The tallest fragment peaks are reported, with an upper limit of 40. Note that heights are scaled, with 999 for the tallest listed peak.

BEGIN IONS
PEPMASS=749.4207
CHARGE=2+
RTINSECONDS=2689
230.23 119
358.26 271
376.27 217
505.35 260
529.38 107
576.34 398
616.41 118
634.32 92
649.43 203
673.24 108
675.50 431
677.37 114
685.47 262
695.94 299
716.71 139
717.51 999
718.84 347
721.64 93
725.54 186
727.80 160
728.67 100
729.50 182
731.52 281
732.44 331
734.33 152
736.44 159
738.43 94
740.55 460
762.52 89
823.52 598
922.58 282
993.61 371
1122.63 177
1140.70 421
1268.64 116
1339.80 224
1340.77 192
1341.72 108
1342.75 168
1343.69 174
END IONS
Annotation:
358.26 → b1
376.27 → y1
505.35 → y2 or b2
576.34 → b3
649.43 → y4
675.50 → b4
736.44 → y5
740.55 → parent-H2O(2+)
762.52 → b5
823.52 → y6
922.58 → y7
993.61 → y8
1122.63 → b9
1140.70 → y9
Proposed sequence: (tmt)-QFAVSSGSEK(tmt) [99%]
Modified residues: a TMT 6/10/11-plex tag on the N-terminus and a TMT 6/10/11-plex tag on K10
Monoisotopic mass: 1496.8241 Da
Mass error: +1.9 ppm
Share of listed intensity explained: 45%
Backbone bonds with an ion: 7 of 9
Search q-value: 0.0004
Source protein: Intersectin-2 (ITSN2, Q9NZM3)
Position in protein: 1467-1476
Residues whose order the peaks leave open: G7-E9

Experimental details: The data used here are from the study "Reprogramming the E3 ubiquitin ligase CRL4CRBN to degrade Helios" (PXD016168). The origin of the sample is Homo sapiens. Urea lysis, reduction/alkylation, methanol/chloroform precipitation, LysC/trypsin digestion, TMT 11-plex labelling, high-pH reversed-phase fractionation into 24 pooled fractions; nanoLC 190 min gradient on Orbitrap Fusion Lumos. Recorded for this sample: run type: fraction series; strain: Jurkat; material: cells; health: T-cell acute lymphoblastic leukemia cell line; time: 4 hours; tmt channels: vehicle (DMSO) x3, ALV1 1 µM, ALV2 1 µM; fraction: 24. The digest was prepared with trypsin. Instrument used: Orbitrap Fusion Lumos. Fragmentation used: CID. Fragments were measured at unit resolution, so match them within 0.5 m/z.